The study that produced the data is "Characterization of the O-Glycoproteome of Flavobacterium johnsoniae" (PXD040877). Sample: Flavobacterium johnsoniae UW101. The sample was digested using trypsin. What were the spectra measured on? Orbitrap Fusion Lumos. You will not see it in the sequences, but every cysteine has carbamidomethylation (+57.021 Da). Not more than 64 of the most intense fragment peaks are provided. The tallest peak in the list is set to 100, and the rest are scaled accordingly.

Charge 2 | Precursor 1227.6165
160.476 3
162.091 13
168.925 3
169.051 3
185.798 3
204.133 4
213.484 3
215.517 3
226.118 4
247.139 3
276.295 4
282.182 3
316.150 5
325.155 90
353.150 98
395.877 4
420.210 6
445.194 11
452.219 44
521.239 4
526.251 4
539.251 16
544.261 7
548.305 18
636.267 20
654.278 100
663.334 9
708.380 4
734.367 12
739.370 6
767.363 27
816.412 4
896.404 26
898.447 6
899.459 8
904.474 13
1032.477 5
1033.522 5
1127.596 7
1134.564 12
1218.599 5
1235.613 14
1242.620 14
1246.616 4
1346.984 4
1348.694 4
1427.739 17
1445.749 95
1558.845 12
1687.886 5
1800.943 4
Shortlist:
- (+26)-YYVSDLEIPLTTEGLADKTDGK | 90%
Mods: an acetaldehyde adduct on the N-terminus
Calculated mass: 2453.2214 Da
Cleavages seen: 17 of 21
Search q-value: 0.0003
Taxon: Flavobacterium johnsoniae
Precursor neutral mass: 2453.218 Da
Fragment matches: 204.13 y2; 420.21 y4; 548.31 y5; 663.33 y6; 734.37 y7; 904.47 y9; 1033.52 y10; 1134.56 y11; 1235.61 y12; 1348.69 y13; 1445.75 y14; 1558.85 y15; 1687.89 y16; 353.15 b2; 452.22 b3; 539.25 b4; 654.28 b5; 767.36 b6; 896.40 b7; 1427.74 y14-H2O; 521.24 b4-H2O; 636.27 b5-H2O; 162.09 a1; 325.16 a2; 739.37 a6; 316.15 internal SDL; 445.19 internal SDLE